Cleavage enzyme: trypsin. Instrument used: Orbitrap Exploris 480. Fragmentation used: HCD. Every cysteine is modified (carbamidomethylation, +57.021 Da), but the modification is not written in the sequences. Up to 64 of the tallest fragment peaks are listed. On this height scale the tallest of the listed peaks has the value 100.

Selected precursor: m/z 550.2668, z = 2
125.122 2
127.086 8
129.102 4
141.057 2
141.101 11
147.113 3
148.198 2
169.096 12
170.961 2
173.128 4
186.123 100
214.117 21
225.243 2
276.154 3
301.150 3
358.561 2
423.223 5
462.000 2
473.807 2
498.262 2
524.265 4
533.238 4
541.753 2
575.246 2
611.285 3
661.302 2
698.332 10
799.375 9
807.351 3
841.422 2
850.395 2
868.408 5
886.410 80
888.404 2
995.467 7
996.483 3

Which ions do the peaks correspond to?
147.11 = y1+ | 276.15 = y2+ | 423.22 = y3+ | 524.27 = y4+ | 698.33 = y6+ | 799.38 = y7+ | 886.41 = y8+ | 214.12 = b2+ | 301.15 = b3+ | 129.10 = y1-H2O+ | 868.41 = y8-H2O+ | 807.35 = b8-NH3+ | 186.12 = a2+ | 541.75 = precursor-NH3++

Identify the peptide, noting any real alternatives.
1. NVSTSSTFEK	0.99

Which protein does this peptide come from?
WW domain-containing protein (tcer-1, Q95PX7), residues 486 to 495.

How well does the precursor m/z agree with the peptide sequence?
The calculated m/z equals 550.2669; accordingly, the error equals -0.2 ppm.

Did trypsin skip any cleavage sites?
Count: 0.